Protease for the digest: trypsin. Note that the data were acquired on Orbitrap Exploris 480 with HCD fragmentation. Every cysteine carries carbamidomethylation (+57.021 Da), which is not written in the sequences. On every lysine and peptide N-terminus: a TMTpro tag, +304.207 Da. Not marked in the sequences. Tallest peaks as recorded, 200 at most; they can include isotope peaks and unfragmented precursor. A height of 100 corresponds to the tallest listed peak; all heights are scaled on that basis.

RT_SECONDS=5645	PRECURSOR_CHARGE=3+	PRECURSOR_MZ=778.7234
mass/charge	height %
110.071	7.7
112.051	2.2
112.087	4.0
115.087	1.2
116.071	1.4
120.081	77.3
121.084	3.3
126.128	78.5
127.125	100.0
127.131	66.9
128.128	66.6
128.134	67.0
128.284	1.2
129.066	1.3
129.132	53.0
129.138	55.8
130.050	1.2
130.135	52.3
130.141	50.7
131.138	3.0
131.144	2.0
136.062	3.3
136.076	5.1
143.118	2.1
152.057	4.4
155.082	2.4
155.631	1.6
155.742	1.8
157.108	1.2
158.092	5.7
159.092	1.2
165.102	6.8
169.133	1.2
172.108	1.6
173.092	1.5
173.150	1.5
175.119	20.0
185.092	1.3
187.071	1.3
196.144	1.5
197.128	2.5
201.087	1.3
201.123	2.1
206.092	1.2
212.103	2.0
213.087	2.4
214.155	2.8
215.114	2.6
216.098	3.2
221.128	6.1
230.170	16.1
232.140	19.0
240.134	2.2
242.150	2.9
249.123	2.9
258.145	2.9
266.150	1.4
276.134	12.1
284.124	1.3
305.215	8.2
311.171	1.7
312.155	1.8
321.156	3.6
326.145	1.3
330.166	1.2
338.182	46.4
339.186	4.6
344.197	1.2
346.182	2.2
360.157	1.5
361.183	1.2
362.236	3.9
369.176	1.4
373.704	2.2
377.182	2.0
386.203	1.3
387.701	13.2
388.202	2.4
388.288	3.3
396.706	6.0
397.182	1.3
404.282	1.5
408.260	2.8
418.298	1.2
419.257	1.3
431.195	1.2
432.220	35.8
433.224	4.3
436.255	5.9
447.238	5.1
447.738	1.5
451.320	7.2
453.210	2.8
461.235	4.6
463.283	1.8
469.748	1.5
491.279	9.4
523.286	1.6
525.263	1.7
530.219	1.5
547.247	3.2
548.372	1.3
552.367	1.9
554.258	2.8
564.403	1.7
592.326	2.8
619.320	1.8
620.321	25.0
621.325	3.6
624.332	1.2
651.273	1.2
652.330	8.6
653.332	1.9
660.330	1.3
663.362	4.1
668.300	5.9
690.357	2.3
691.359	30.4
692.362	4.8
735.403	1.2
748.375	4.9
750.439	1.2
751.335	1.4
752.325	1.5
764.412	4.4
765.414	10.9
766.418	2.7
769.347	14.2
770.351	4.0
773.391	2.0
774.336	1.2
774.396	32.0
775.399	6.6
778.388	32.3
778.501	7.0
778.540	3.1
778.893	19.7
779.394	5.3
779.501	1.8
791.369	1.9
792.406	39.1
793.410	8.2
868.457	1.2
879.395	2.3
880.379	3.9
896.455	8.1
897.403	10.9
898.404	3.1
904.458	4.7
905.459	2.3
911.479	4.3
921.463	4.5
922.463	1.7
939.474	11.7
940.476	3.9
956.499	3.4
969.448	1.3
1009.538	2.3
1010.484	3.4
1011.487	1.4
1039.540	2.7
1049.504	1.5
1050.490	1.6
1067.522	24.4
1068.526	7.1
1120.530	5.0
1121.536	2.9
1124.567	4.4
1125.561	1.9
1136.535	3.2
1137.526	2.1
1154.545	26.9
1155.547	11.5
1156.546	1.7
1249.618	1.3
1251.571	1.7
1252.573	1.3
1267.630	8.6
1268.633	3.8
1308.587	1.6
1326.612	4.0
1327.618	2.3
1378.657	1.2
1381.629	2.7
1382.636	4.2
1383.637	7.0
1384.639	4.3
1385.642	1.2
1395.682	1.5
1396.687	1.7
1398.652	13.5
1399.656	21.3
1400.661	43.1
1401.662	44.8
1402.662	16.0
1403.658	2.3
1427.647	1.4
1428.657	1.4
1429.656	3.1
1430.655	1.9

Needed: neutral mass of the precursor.
It comes to 2333.148 Da, via (m/z − 1.00728) × 3.

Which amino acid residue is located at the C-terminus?
Arginine (R)

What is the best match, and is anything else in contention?
GEEATFQISGLQTNTDYR (high, 99%)

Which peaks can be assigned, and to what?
{"127.125": "tag reporter", "126.128": "tag reporter", "120.081": "F immonium", "128.134": "tag reporter", "127.131": "tag reporter", "128.128": "tag reporter", "129.138": "tag reporter", "129.132": "tag reporter", "130.135": "tag reporter", "130.141": "tag reporter", "338.182": "y(2)", "792.406": "b(5)", "774.396": "b(5)-H2O", "691.359": "b(4)", "1154.545": "y(10)", "620.321": "b(3)", "175.119": "y(1)", "769.347": "y(6)", "276.134": "internal-FQ", "939.474": "b(6)", "1155.547": "y(10) iso1", "897.403": "y(7)", "491.279": "b(2)", "305.215": "whole tag", "793.410": "b(5) iso1", "775.399": "b(5)-H2O iso1", "221.128": "internal-TF-CO", "668.300": "y(5)", "158.092": "y(1)-NH3", "136.076": "Y immonium", "692.362": "b(4) iso1", "339.186": "y(2) iso1", "921.463": "b(6)-H2O", "764.412": "a(5)", "911.479": "a(6)", "663.362": "a(4)", "770.351": "y(6) iso1", "112.087": "R-NH3 immonium", "940.476": "b(6) iso1", "362.236": "b(1)", "880.379": "y(7)-NH3", "321.156": "y(2)-NH3", "621.325": "b(3) iso1", "1010.484": "y(8)", "121.084": "F immonium iso1", "216.098": "internal-TN", "1136.535": "y(10)-H2O", "898.404": "y(7) iso1", "131.138": "tag reporter", "249.123": "internal-TF", "258.145": "internal-ISG", "242.150": "internal-QI", "554.258": "y(4)", "453.210": "y(3)", "214.155": "internal-QI-CO", "592.326": "a(3)", "155.082": "internal-AT-H2O", "879.395": "y(7)-H2O", "240.134": "internal-ISG-H2O", "201.123": "internal-IS", "131.144": "tag reporter", "377.182": "internal-TFQ", "463.283": "a(2)", "1156.546": "y(10) iso2", "922.463": "b(6)-H2O iso1", "1396.687": "y(12) iso1", "173.092": "internal-AT", "752.325": "y(6)-NH3", "1395.682": "y(12)", "1011.487": "y(8) iso1", "751.335": "y(6)-H2O", "201.087": "internal-EA", "386.203": "internal-QISG", "1378.657": "y(12)-NH3", "157.108": "y(1)-H2O", "651.273": "y(5)-NH3"}
Probably mixed in: MSEIMIDAEGR, charge 2, m/z 778.39; its peaks: y(2) 232.140, y(3) 361.183, y(4) 432.220, b(2) 523.286, y(5) 547.247, b(3) 652.330, y(6) 660.330, b(4) 765.414, y(7) 791.369, b(5) 896.455, y(8) 904.458, b(6) 1009.538, y(10) 1120.530, b(7) 1124.567